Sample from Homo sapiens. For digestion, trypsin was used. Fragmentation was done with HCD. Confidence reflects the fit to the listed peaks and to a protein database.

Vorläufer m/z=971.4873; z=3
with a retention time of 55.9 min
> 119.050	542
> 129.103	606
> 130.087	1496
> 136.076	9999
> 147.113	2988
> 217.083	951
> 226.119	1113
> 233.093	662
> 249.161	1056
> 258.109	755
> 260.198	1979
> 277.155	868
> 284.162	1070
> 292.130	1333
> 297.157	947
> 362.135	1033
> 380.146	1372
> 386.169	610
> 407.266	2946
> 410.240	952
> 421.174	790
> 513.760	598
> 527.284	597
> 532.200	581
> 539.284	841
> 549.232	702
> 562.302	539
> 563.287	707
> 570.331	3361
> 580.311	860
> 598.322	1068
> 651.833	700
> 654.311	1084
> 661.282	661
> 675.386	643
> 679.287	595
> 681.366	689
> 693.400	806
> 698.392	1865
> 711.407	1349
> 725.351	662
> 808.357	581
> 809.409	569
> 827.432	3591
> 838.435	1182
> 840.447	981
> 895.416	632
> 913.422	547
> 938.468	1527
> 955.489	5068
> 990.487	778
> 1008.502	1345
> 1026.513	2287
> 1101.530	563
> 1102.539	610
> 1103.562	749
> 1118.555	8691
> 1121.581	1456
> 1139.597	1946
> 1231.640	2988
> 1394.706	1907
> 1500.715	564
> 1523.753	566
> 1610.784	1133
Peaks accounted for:
  147.113 y1
  260.198 y2
  407.266 y3
  570.331 y4
  698.392 y5
  827.432 y6
  1118.555 y8
  1231.640 y9
  1394.706 y10
  1523.753 y11
  1610.784 y12
  1101.530 y17²⁺
  527.284 b5
  598.322 b6
  711.407 b7
  840.447 b8
  1026.513 b10
  1139.597 b11
  129.103 y1-H2O
  130.087 y1-NH3
  277.155 y4-NH3²⁺
  681.366 y5-NH3
  938.468 y7-NH3
  284.162 b3-H2O
  580.311 b6-H2O
  693.400 b7-H2O
  1008.502 b10-H2O
  1121.581 b11-H2O
  1500.715 b14-H2O
  217.083 internal SE
  226.119 internal PQ
  258.109 internal QE
  292.130 internal YQ
  297.157 internal PQA
  362.135 internal YSE-H2O
  380.146 internal YSE
  386.169 internal QEQ
  410.240 internal PQAL
  421.174 internal YQE
  539.284 internal PQALE
  549.232 internal YQEQ
  654.311 internal PQALED
  136.076 immonium Y
Putative peptide: ISTPQALEDALYSEYLYQEQYFIK 0.90
Backbone bonds with an ion: 17 of 23 | Taxon: Homo sapiens | Neutral mass: 2911.440 Da